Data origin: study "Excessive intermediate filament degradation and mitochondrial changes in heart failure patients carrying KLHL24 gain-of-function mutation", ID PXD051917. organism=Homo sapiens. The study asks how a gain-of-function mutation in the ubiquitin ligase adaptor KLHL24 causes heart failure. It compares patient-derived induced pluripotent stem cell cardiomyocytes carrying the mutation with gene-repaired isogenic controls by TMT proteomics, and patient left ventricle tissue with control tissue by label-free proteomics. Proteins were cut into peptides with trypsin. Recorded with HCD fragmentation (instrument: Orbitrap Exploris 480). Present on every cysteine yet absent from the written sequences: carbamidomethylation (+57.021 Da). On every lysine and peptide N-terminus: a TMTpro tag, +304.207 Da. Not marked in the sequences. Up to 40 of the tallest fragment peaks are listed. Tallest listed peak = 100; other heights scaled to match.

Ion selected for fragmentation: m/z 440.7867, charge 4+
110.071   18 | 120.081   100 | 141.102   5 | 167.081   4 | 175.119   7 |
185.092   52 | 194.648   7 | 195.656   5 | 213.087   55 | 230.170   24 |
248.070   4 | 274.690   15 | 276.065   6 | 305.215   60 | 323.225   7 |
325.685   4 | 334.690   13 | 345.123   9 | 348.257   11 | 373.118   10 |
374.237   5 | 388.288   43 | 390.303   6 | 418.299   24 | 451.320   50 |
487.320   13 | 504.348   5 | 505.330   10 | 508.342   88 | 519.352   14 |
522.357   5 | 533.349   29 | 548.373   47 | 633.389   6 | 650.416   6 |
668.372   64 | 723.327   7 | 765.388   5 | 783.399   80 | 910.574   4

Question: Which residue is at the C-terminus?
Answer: Lysine, K.

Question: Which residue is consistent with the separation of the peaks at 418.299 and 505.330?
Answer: Peak-to-peak difference 87.031; matches serine (S), residue mass 87.032.

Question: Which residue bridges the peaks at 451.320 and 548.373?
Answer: A difference of 97.053 is observed; it matches proline (P), residue mass 97.053.

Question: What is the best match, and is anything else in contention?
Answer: LSQKFPK (0.99)

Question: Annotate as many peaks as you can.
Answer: imm(F) 120.081, y2++ 274.690, tag ion 305.215, a1 390.303, b1 418.299, y1 451.320, b2-H2O 487.320, b2 505.330, b4++ 533.349, y2 548.373, b3 633.389

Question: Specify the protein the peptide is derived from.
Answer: Afamin (AFM, P43652), residues 243 to 249 (not unique: other genes encoding it, 1).